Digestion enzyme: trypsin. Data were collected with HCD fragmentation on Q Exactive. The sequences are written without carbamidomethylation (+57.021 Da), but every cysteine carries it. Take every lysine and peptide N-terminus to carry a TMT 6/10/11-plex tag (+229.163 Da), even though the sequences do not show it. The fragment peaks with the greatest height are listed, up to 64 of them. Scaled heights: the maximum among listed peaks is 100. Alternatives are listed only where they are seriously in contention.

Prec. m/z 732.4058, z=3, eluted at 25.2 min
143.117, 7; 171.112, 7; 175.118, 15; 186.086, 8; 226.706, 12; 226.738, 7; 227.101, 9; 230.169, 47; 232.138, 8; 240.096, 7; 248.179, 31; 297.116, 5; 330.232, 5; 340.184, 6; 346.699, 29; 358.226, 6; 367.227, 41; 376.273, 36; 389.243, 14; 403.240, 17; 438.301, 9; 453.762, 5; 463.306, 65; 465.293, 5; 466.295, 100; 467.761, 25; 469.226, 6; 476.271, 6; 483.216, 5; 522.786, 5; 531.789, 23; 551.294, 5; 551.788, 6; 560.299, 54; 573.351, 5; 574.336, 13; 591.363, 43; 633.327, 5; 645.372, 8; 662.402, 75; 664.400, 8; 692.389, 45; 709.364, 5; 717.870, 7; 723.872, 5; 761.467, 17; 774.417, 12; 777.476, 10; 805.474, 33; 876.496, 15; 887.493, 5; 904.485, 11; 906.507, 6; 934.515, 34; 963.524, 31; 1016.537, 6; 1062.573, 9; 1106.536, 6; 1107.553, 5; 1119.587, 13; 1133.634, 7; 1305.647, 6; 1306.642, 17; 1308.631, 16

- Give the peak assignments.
  143.117,int GL-CO
171.112,int GL
186.086,int QG
227.101,int PE
230.169,cleaved tag
340.184,int PEI
346.699,b4++
367.227,b1
376.273,y1
403.240,b5++
438.301,a2
463.306,y2
466.295,b2
467.761,b6++
469.226,int PEIE
522.786,b7-H2O++
531.789,b7++
551.294,b8-H2O++
551.788,b8-NH3++
560.299,b8++
573.351,y3-H2O
574.336,y3-NH3
591.363,y3
645.372,y4-NH3
662.402,y4
664.400,a4
692.389,b4
709.364,b11-NH3++
717.870,b11++
761.467,y5
777.476,a5
805.474,b5
876.496,y6
934.515,b6
963.524,y7
1062.573,b7
1119.587,b8
1133.634,y9

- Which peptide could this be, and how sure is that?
  HVPEIEQGLSDVAQSK
Certainty: very strong
Probable second peptide in the scan: QSDTLLECLR (2+, m/z 732.39): y1 175.118, b5 774.417, b6 887.493, y7 904.485, b7 1016.537, y9 1106.536